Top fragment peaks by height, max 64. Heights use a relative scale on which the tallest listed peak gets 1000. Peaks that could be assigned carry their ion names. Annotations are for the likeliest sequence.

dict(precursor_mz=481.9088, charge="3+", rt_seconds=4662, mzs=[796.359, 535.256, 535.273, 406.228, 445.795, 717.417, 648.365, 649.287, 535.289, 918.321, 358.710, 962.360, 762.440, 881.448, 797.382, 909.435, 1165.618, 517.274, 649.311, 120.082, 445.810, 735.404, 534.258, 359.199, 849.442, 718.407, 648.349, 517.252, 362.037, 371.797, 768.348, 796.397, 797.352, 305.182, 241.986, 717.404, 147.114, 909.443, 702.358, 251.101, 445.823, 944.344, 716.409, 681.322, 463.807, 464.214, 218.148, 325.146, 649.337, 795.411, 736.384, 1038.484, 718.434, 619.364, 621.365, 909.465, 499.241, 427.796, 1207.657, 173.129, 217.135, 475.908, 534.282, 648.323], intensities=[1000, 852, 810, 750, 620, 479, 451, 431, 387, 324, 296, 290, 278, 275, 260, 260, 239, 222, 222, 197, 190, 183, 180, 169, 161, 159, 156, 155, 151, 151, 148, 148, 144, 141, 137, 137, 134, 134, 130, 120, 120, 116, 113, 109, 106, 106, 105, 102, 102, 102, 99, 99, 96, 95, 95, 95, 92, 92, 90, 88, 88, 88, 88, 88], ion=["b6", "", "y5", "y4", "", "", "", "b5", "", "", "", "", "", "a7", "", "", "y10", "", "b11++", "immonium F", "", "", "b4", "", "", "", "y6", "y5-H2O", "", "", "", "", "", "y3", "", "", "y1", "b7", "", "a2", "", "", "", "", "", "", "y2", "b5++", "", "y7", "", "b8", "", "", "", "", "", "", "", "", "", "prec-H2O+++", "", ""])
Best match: DYRVDFLETSAK, probability 99%
Modified residues: none | Formula: C64H98N16O22 | Error: +0.3 ppm | Bond coverage: 9 of 11 | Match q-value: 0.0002 | Species: Fasciola hepatica | Observed mass: 1442.705 Da

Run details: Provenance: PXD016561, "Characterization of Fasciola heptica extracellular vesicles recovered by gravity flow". The sample comes from Fasciola hepatica. The sample: material: extracellular vesicles from excretory-secretory products; time: adult stage, 5 h culture; extract: gravity flow dialysis isolation. Proteins were digested with trypsin.